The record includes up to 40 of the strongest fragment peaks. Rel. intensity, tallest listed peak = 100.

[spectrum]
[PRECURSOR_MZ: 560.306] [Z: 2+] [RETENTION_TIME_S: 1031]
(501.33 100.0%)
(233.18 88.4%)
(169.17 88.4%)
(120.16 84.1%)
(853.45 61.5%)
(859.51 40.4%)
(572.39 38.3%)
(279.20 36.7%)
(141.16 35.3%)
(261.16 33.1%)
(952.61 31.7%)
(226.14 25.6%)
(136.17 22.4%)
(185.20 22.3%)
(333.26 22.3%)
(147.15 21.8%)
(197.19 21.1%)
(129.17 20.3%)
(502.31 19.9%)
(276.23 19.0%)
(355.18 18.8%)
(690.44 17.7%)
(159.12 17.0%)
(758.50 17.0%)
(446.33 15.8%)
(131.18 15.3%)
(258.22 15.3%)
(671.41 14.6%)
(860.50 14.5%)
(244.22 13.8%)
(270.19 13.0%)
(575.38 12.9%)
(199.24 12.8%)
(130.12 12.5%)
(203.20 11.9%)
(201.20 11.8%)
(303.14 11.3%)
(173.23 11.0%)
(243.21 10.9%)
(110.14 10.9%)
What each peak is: 147.15: y1 +K | 276.23: y2 +E | 501.33: y4 +PQ | 572.39: y5 +A | 671.41: y6 +V | 758.50: y7 +S | 859.51: y8 +T | 261.16: b2 +LF | 129.17: y1-H2O | 258.22: y2-H2O | 243.21: b2-H2O | 244.22: b2-NH3 | 233.18: a2 | 120.16: immonium F | 502.31: y4+i | 860.50: y8+i
Suggested sequence: LFTSVAPQEK (secure)
Formula: C51H82N12O16
Calculated monoisotopic mass: 1118.5972 Da
Matched intensity: 50%
Cleavages seen: 7 of 9
Organism: Apis mellifera
Residues whose order the peaks leave open: L1-F2, P7-Q8

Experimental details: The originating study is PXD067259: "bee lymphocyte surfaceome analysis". This sample is of Apis mellifera origin. Experimental condition: material: hemocytes; extract: cell-surface tryptic shaving peptides. Digestion enzyme: trypsin. MS/MS on Orbitrap Exploris 240, fragmentation by HCD. MS2 resolution: low (0.5 m/z tolerance).